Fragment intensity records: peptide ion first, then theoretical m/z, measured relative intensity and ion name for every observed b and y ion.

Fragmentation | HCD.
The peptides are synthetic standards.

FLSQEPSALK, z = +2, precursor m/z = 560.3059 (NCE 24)
147.113 3 y1
260.197 2 y2
261.160 39 b2
348.192 6 b3
430.230 12 y8++
476.250 1 b4
486.772 5 y9++
515.319 16 y5
605.293 4 b5
644.361 12 y6
772.420 10 y7
859.452 100 y8
972.536 5 y9

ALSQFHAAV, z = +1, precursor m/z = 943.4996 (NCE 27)
397.219 43 y4
400.219 3 b4
544.288 14 y5
547.287 9 b5
672.346 6 y6
684.346 62 b6
755.383 100 b7
759.378 12 y7
826.421 72 b8

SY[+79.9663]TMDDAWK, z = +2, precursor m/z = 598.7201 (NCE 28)
147.113 18 y1
331.069 67 b2
333.192 18 y2
404.229 12 y3
432.117 23 b3
519.256 14 y4
634.283 27 y5
678.184 4 b5
765.324 31 y6
793.211 2 b6
864.248 3 b7
866.371 100 y7
1109.401 12 y8